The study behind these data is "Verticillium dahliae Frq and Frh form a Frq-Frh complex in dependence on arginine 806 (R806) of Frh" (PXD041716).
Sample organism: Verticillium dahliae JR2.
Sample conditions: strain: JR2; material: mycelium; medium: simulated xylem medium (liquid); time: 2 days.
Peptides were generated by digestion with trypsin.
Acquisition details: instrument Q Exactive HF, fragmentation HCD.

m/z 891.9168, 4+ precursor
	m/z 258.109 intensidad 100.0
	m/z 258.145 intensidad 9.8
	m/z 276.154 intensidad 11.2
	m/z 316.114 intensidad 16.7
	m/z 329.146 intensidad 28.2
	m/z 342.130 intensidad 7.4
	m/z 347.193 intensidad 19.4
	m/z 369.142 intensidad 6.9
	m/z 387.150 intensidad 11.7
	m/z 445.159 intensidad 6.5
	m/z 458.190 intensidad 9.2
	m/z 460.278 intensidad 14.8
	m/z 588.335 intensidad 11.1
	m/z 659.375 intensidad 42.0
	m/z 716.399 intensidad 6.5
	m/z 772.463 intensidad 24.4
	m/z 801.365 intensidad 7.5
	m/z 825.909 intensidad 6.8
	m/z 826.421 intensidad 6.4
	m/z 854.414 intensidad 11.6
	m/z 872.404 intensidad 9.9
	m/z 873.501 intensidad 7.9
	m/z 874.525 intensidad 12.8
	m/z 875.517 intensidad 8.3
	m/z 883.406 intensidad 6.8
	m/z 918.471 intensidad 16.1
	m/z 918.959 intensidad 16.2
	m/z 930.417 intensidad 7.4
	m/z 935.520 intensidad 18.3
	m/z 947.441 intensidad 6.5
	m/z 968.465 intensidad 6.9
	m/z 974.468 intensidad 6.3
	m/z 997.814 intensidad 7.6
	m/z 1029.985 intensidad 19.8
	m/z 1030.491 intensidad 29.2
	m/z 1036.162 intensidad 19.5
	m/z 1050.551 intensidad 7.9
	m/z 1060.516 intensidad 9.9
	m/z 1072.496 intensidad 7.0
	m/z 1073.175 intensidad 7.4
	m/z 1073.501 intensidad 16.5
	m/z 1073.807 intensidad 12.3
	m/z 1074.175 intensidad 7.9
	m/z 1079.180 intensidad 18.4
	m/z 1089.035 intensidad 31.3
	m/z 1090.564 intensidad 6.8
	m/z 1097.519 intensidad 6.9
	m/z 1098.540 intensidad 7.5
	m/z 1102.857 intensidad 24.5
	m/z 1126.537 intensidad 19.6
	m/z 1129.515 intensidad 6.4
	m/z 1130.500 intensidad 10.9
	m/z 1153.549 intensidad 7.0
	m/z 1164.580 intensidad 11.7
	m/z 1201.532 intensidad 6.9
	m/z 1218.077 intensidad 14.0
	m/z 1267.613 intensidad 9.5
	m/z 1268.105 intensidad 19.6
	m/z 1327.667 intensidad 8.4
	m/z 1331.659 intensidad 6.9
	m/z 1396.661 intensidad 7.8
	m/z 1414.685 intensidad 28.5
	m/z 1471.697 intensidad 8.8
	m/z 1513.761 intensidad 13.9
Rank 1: DAAAEDAEEKVEEPEDK(cm)HVSYNDYLAQLAEK
Conf.: 50%
Competing matches: DAAAEDAEEK(cm)VEEPEDKHVSYNDYLAQLAEK (prob. 10%)
The fragments leave the site open.
Neutral mass: 3563.638 Da
Explained peaks for the first candidate: 258.109: b3, 258.145: y2-H2O, 276.154: y2, 316.114: int. AED, 329.146: b4, 342.130: int. PED, 347.193: y3, 387.150: int. AAED, 445.159: int. EDAE, 458.190: b5, 460.278: y4, 588.335: y5, 659.375: y6, 772.463: y7, 825.909: y14++, 918.959: y15++, 935.520: y8, 974.468: y24+++, 1050.551: y9, 1073.501: b28+++, 1129.515: b11, 1164.580: y10, 1268.105: y21++, 1327.667: y11, 1396.661: y23++, 1414.685: y12, 1513.761: y13